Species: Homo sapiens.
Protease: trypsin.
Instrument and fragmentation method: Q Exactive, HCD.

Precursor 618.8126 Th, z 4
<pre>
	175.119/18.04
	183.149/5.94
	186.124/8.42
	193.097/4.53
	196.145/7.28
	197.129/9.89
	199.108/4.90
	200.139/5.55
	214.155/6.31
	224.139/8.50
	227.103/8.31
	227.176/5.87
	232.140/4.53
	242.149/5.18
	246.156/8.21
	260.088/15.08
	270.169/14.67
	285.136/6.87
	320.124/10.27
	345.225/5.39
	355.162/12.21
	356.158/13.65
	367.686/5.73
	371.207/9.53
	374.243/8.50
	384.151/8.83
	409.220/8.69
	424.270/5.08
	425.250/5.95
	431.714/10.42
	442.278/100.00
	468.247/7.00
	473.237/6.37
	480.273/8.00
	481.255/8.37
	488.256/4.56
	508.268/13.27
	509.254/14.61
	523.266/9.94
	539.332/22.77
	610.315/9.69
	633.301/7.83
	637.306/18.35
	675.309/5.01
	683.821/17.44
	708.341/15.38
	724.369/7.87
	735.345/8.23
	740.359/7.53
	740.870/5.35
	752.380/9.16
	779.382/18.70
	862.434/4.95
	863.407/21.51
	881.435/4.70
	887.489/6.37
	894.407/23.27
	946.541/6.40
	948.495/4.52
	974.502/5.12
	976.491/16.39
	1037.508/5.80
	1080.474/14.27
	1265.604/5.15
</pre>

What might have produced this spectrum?
QLFHPEQLITGKE(+57.02)DAANNYAR
Chance of being right: 0.85
Close rivals: none

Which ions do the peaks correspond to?
175.119  y1
246.156  y2
409.220  y3
523.266  y4
637.306  y5
708.341  y6
779.382  y7
894.407  y8
1080.474  y9
1265.604  y11
633.301  y11^2
683.821  y12^2
740.359  y13^2
242.149  b2
752.380  b6
675.309  y12-17^2
224.139  b2-18
371.207  b3-18
508.268  b4-18
509.254  b4-17
735.345  b6-17
367.686  b6-18^2
863.407  b7-17
431.714  b7-18^2
976.491  b8-17
488.256  b8-18^2
214.155  a2
186.124  int GK
199.108  int PE-28
227.103  int PE
227.176  int LI
285.136  int FH
355.162  int PEQ
468.247  int PEQL
473.237  int TGKE(+57.02)

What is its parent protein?
Tubulin alpha-1A chain (TUBA1A, Q71U36), residues 85 to 105 (not unique: other genes encoding it, 5).